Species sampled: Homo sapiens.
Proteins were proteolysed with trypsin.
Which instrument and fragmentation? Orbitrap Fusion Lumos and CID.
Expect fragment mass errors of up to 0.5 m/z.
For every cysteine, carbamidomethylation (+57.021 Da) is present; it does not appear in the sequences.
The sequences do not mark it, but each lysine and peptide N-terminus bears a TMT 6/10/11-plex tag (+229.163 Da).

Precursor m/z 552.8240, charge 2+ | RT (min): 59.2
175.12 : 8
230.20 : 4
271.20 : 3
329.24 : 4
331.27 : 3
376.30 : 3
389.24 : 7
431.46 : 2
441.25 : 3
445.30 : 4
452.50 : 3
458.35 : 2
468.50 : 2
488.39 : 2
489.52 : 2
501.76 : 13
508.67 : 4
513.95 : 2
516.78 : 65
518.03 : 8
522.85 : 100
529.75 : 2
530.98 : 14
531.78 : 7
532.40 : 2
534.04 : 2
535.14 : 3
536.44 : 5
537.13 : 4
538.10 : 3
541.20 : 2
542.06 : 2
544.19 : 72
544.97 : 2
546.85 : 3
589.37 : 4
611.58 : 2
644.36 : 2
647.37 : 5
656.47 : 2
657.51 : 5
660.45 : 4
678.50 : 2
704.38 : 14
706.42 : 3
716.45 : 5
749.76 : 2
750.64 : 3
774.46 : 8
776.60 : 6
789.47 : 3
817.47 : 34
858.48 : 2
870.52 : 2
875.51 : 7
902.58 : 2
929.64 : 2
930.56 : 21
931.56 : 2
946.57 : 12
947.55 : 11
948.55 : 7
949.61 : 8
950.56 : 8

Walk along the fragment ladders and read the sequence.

With a charge of 2+, the precursor at m/z 552.8240 amounts to 1103.633 Da as a neutral molecule.

Reading from the C-terminal end, the y series starts at water plus a proton (19.018):
y1 175.12: +156.10 = R
y(n) 458.35: +283.23 = a gap that fits P + W (order open)
y(n) 589.37: +131.02 = M
y(n) 660.45: +71.08 = A
y(n) 774.46: +114.01 = N
From the last y ion to the whole peptide (MH+): 330.18 = T with the terminal +229.16

The b series goes from the N-terminus, and its starting value is a proton (1.007):
b1 331.27: +330.26 = T with the terminal +229.16
b2 445.30: +114.03 = N
b4 647.37: +202.07 = a gap that fits A + M, or D + S, or T + T (order open)
b5 704.38: +57.01 = G
b6 817.47: +113.09 = L/I
b7 930.56: +113.09 = L/I
MH+ minus water minus the last b ion: 156.07 = R

TNAMGLIR, calculated mass 1103.632 Da, is the peptide that was matched. The masses do not tell L from I, so that choice is not read from the ladders.

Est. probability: 0.99
Peak labels:
- 544.19: precursor-H2O^2
- 817.47: b6
- 930.56: b7
- 704.38: b5
- 774.46: y7
- 175.12: y1
- 647.37: b4
- 660.45: y6
- 589.37: y5
- 445.30: b2
- 271.20: y2-NH3
- 789.47: a6
- 331.27: b1
- 458.35: y4
- 902.58: a7
- 931.56: b7 13C